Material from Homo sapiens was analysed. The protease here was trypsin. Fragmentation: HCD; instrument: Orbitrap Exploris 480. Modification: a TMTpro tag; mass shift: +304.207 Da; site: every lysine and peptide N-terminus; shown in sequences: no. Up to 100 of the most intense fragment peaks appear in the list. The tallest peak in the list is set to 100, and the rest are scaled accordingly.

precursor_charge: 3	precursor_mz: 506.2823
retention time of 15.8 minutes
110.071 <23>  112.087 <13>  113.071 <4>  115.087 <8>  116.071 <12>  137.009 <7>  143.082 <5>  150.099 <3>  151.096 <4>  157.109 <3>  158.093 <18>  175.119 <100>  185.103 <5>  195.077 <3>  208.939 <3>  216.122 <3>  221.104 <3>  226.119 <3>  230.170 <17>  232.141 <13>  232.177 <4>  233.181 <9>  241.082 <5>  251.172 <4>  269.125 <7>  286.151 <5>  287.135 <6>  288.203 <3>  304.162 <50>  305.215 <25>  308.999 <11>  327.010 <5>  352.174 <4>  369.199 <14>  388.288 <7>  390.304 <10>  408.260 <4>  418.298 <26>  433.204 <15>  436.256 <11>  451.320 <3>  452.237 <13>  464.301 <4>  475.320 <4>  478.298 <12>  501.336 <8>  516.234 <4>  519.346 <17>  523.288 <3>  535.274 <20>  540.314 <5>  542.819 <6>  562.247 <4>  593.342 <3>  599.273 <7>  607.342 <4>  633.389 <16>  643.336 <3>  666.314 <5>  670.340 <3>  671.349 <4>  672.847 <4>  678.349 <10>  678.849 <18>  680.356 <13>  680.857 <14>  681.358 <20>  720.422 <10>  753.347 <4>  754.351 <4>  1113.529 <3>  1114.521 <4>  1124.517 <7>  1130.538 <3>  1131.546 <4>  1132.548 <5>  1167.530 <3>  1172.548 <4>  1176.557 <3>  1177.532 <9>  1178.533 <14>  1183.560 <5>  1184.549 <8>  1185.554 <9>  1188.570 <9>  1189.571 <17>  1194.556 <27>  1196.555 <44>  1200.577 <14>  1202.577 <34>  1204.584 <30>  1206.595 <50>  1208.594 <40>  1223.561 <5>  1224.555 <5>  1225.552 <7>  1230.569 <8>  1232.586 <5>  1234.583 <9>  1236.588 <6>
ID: MSKEEER, high
Modified residues: only the fixed ones | Chemical formula: C51[13C]14H111N13[15N]4O21S | Explained intensity: 25% | Bond coverage: 6 of 6 | Precursor neutral mass: 1515.825 Da
Marked peaks:
* 112.087 = Imm-R-NH3
* 157.109 = y1-H2O
* 158.093 = y1-NH3
* 175.119 = y1
* 286.151 = y2-H2O
* 287.135 = y2-NH3
* 304.162 = y2
* 305.215 = tag ion
* 408.260 = a1
* 433.204 = y3
* 436.256 = b1
* 478.298 = b3²⁺
* 523.288 = b2
* 542.819 = b4²⁺
* 562.247 = y4
* 607.342 = b5²⁺